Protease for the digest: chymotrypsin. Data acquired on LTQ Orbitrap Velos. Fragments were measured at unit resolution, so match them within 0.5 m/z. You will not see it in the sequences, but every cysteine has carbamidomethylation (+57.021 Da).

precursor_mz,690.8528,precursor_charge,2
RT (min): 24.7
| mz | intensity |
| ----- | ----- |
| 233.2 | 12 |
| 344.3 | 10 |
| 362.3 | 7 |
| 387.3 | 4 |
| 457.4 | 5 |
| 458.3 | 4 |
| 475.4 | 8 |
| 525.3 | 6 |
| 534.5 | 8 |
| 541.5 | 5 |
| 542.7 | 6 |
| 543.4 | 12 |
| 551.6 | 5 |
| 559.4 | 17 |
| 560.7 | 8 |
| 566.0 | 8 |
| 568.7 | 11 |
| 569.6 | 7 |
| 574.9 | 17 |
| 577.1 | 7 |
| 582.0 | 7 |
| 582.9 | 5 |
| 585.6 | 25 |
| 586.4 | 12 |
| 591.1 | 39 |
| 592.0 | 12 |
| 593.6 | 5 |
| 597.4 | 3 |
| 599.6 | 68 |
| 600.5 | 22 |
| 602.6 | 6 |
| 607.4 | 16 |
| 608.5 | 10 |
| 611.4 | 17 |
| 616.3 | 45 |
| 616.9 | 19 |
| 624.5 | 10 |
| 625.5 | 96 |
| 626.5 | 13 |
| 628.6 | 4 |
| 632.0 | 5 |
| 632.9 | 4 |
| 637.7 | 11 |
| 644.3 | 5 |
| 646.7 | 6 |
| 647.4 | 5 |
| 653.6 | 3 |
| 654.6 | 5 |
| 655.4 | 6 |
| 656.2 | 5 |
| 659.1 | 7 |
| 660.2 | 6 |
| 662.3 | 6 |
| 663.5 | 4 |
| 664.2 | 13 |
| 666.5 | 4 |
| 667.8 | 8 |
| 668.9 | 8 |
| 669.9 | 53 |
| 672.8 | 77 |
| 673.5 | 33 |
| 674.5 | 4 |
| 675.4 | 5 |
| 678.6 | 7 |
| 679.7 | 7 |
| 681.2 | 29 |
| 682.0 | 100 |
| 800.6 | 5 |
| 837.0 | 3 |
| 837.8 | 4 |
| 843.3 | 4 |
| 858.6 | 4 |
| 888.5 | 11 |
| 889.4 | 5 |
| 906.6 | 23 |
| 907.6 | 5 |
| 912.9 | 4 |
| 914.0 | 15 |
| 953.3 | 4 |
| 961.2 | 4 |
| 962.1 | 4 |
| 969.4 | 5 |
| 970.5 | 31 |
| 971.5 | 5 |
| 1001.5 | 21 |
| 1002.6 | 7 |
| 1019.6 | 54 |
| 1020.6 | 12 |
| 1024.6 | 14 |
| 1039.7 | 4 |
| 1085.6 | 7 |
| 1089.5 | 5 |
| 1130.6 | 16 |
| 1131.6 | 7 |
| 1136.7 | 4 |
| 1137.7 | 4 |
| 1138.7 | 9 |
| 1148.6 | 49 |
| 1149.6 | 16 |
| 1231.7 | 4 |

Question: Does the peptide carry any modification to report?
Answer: No, there is none to report.

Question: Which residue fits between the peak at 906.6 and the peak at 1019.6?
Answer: The separation is 113.0, consistent with leucine or isoleucine (L/I) at residue mass 113.1.

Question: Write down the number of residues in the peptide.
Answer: 12 residues long.

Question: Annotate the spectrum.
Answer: 233.2 is y2 +TL, 362.3 is y3 +E, 475.4 is y4 +I, 675.4 is y6 +SI, 1024.6 is y9 +PDH, 1138.7 is y10 +N, 906.6 is b8, 1019.6 is b9 +I, 1148.6 is b10 +E, 574.9 is b10^2+, 625.5 is b11^2+ +T, 344.3 is y3-H2O, 457.4 is y4-H2O, 888.5 is b8-H2O, 1001.5 is b9-H2O, 1130.6 is b10-H2O, 1231.7 is b11-H2O, 541.5 is a5, 682.0 is parent-H2O^2+, 907.6 is b8 iso1, 1020.6 is b9 iso1, 1149.6 is b10 iso1

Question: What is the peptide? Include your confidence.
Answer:
  EINPDHSIIETL (99%)

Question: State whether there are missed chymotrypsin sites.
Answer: Zero.

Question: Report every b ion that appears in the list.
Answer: b8, b9, b10 and b11.